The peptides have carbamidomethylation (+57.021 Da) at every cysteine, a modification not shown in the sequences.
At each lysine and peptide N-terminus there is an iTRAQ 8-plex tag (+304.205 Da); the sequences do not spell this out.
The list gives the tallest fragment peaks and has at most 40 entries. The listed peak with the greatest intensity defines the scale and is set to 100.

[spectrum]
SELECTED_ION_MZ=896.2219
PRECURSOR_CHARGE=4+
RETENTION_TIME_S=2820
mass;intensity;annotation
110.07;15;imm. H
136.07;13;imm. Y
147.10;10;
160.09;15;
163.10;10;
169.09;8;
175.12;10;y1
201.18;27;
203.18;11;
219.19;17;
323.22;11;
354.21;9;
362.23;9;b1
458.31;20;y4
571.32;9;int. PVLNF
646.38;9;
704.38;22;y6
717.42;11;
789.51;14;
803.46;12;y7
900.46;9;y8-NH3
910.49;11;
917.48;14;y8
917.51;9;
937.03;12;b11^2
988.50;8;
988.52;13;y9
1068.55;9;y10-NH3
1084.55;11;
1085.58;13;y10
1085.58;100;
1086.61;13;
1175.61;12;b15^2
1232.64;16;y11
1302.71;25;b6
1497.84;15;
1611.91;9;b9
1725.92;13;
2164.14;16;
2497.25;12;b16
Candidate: GHNCPKPVLNFYEANFPANVMDVIAR
Certainty: high, 90%
Close rivals: nothing close
Formula: C147[13C]14H249N43[15N]2O43S2; Share of listed intensity explained: 42%; Bond coverage: 12 of 25; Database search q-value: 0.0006

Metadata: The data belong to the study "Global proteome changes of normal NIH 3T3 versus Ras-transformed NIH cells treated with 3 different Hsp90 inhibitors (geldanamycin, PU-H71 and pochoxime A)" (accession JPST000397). Origin (species): Mus musculus. The sample: material: cultured fibroblast cells; time: 24 h treatment; medium: DMEM with 10% fetal bovine serum; mixed in run: normal NIH-3T3 and Ras-transformed NIH-3T3 cells treated with vehicle (DMSO), geldanamycin, PU-H71 or pochoxime A. Proteins were digested with trypsin. Acquisition instrument: TripleTOF 5600.